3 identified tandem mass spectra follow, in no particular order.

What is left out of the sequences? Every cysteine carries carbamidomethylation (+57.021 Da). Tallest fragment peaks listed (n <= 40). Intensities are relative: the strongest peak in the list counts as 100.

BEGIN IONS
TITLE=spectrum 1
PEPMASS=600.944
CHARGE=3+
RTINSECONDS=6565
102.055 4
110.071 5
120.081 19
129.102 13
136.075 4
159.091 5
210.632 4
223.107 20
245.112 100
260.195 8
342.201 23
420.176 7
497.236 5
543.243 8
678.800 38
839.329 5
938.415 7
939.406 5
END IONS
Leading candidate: DTSNHFHVFVGDLSPE
Confidence: fairly high
Monoisotopic mass: 1799.8115 Da | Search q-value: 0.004
Assigned peaks:
  245.11 y2
  678.80 b12++
  120.08 immonium F
  543.24 b9++
  938.42 b8
  420.18 b7++
  110.07 immonium H
  839.33 b7
  102.06 immonium E

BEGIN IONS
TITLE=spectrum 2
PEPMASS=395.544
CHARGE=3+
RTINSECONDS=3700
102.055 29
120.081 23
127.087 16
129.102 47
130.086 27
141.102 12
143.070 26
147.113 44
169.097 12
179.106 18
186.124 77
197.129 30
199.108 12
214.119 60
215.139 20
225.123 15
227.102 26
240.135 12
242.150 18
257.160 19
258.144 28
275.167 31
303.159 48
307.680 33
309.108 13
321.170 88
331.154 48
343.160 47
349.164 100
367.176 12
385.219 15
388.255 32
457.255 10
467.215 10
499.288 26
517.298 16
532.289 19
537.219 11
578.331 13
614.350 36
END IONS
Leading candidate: NVEIDPEIQK
Confidence: fairly high
Other possibilities: NVELDPEIQK (very low)
I/L variants: identical fragment masses.
Monoisotopic mass: 1183.6085 Da
Assigned peaks for the first candidate:
  186.12 a2
  214.12 b2
  343.16 b3
  129.10 y1-H2O
  147.11 y1
  614.35 y5
  307.68 y5++
  388.26 y3
  102.06 immonium E
  258.14 y2-NH3
  130.09 y1-NH3
  499.29 y4-H2O
  257.16 y2-H2O
  517.30 y4

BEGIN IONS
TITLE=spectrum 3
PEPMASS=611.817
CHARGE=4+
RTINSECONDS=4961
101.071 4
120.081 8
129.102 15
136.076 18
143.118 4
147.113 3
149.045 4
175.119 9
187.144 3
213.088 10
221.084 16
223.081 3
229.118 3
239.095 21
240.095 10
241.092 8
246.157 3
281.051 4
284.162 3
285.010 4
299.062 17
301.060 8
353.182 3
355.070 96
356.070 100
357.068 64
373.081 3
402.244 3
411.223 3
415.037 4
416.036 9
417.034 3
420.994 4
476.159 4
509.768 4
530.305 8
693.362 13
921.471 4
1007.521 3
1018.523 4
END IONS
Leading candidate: AVKPEPTNSSVEVSPDIYQQVR isolated at M+1
Confidence: fairly high
Monoisotopic mass: 2442.2391 Da | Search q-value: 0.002
Assigned peaks:
  136.08 immonium Y
  693.36 y5
  175.12 y1
  530.31 y4
  509.77 y8++
  1018.52 y8
  101.07 immonium Q
  921.47 y7
  143.12 a2
  402.24 y3

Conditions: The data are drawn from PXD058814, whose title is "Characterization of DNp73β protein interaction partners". Organism of origin: Homo sapiens. The study characterises the protein interaction partners of the p73 isoform DNp73beta. Saos-2 osteosarcoma cells were transduced with adenoviral vectors expressing DNp73beta, and co-immunoprecipitates were analysed by LC-MS/MS against control pull-downs, in two separate measurement batches. Experimental condition: strain: Saos-2; material: cells; extract: co-immunoprecipitate. Enzymatic digestion was performed using trypsin. MS2 spectra: HCD, acquired on Q Exactive HF.